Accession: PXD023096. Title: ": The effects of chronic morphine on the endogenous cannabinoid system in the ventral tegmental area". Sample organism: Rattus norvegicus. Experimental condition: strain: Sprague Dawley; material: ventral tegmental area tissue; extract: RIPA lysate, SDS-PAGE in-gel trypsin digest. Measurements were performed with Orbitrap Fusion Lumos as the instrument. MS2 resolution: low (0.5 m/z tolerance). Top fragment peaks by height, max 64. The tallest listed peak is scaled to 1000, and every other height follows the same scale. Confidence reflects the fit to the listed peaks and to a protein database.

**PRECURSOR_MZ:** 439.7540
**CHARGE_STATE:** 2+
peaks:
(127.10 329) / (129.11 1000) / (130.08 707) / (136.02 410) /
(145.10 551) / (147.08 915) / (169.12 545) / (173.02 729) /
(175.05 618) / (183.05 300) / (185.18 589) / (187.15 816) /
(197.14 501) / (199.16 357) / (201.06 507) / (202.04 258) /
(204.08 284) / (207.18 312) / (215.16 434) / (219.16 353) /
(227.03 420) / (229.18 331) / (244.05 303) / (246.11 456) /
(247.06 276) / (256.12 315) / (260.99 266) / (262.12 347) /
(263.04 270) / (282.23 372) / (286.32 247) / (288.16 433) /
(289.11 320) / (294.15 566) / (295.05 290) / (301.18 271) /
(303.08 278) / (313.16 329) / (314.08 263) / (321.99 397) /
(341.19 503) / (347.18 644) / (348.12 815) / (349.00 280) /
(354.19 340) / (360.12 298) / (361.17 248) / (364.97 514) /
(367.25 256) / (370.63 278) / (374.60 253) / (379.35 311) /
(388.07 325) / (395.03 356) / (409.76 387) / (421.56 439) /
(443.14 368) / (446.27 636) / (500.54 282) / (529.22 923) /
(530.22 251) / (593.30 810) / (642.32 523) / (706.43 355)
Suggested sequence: ATIM(ox)VTVK
Conf.: 0.99
Theoretical neutral mass: 877.4943 Da
Explained intensity: 22%
Bond coverage: 6 of 7
Source protein: Renin receptor (Atp6ap2, Q6AXS4)
Organism: Rattus norvegicus
Order not fixed by the main ion series: A1-T2
Marked peaks:
147.08 y1
246.11 y2
347.18 y3
446.27 y4
593.30 y5
706.43 y6
173.02 b2
129.11 y1-H2O
145.10 a2